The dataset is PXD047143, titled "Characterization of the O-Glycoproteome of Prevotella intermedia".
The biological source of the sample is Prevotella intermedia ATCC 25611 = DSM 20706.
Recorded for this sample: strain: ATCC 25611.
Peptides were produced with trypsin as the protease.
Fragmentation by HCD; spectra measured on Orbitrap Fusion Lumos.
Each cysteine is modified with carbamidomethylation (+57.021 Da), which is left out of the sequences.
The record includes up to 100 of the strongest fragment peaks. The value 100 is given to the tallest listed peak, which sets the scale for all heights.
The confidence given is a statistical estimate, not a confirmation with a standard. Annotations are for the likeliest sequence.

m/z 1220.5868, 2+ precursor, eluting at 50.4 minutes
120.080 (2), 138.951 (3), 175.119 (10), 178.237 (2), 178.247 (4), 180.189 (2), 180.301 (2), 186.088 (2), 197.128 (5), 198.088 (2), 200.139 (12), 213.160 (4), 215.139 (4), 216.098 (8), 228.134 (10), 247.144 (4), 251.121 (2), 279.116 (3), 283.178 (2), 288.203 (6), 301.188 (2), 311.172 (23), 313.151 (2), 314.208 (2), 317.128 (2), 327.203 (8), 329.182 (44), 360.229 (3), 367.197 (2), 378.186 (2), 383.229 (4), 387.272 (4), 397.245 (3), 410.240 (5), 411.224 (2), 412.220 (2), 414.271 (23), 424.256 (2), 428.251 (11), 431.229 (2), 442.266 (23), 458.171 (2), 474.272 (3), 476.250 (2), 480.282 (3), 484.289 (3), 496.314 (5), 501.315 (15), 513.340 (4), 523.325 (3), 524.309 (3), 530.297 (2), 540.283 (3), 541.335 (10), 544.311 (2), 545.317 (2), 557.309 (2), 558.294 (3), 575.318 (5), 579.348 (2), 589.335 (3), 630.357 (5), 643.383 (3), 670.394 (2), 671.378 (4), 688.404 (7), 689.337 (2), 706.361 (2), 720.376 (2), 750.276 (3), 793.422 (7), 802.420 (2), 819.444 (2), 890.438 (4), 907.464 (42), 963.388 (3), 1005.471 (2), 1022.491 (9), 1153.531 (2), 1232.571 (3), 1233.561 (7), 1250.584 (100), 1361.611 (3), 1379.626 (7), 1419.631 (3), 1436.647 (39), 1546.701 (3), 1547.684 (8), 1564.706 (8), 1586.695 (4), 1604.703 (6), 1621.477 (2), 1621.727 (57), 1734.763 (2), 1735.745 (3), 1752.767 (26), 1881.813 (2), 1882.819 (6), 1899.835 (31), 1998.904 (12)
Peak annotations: 175.119 y1, 288.203 y2, 387.272 y3, 501.315 y4, 630.357 y5, 793.422 y6, 907.464 y7, 1022.491 y8, 1153.531 y9, 1250.584 y10, 1379.626 y11, 1436.647 y12, 1564.706 y13, 1621.727 y14, 1752.767 y15, 1899.835 y16, 1998.904 y17, 215.139 b2, 329.182 b3, 442.266 b4, 541.335 b5, 688.404 b6, 819.444 b7, 484.289 y4-NH3, 890.438 y7-NH3, 1005.471 y8-NH3, 1232.571 y10-H2O, 1233.561 y10-NH3, 1361.611 y11-H2O, 1419.631 y12-NH3, 1546.701 y13-H2O, 1547.684 y13-NH3, 1604.703 y14-NH3, 1734.763 y15-H2O, 1735.745 y15-NH3, 1881.813 y16-H2O, 1882.819 y16-NH3, 197.128 b2-H2O, 311.172 b3-H2O, 424.256 b4-H2O, 523.325 b5-H2O, 524.309 b5-NH3, 670.394 b6-H2O, 671.378 b6-NH3, 802.420 b7-NH3, 301.188 a3, 414.271 a4, 513.340 a5, 186.088 internal GQ, 198.088 internal TN-H2O, 200.139 internal NI-CO, 213.160 internal IV, 216.098 internal TN, 228.134 internal NI, 247.144 internal VF, 251.121 internal FM-CO, 279.116 internal FM, 317.128 internal MGQ, 327.203 internal NIV, 360.229 internal IVF, 378.186 internal VFM, 428.251 internal TNIV, 458.171 internal PMDN, 474.272 internal NIVF, 750.276 internal PMDNYE, 120.080 imm F
Best match: LTNIVFMGQGEPMDNYENVLR [99%]
Modified residues: none; Formula: C106H166N28O34S2; Calculated monoisotopic mass: 2439.1563 Da; Precursor mass error: +1.1 ppm; Matched intensity: 89%; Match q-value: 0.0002; Taxon: Prevotella intermedia; Order not fixed by the main ion series: L1-T2